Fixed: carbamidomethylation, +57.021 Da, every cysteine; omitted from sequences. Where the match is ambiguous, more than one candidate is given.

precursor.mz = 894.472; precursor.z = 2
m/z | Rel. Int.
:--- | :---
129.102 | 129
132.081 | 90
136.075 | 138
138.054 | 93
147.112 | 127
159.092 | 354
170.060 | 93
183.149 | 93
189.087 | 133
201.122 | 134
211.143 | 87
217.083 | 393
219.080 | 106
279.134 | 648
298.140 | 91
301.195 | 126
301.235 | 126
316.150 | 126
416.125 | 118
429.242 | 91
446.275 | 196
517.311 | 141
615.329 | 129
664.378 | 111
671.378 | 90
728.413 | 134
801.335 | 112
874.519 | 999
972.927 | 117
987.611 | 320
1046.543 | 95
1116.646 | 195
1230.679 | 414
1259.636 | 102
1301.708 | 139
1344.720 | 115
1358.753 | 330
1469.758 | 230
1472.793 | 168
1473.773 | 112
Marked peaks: [(129.102, "y1-H2O"), (147.112, "y1"), (159.092, "W immonium"), (183.149, "internal LP-CO"), (189.087, "a2"), (211.143, "internal LP"), (217.083, "b2"), (298.140, "b3-H2O"), (316.150, "b3"), (429.242, "y3-NH3"), (446.275, "y3"), (517.311, "y4"), (615.329, "internal PLFAW"), (664.378, "y5"), (728.413, "internal PLFAWL"), (801.335, "b8"), (874.519, "y7"), (987.611, "y8"), (1116.646, "y9"), (1230.679, "y10"), (1301.708, "y11"), (1358.753, "y12"), (1472.793, "y13")]
Putative peptide: SEVNGANELPLFAWLK
Posterior probability: 0.99
Chemical formula: C83H126N20O24
Explained intensity: 66%
Bond coverage: 12 of 15
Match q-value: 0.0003
Taxon: Segatella baroniae
Stretches of unproven order: S1-E2, P10-L11, W14-L15

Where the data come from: The sample comes from Segatella baroniae B14. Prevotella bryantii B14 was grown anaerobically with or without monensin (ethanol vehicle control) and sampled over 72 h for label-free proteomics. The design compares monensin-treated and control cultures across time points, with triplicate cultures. Sample conditions: strain: B14; material: cells; medium: M2-B. The sample was digested using trypsin. Note that the data were acquired on Q Exactive HF with HCD fragmentation.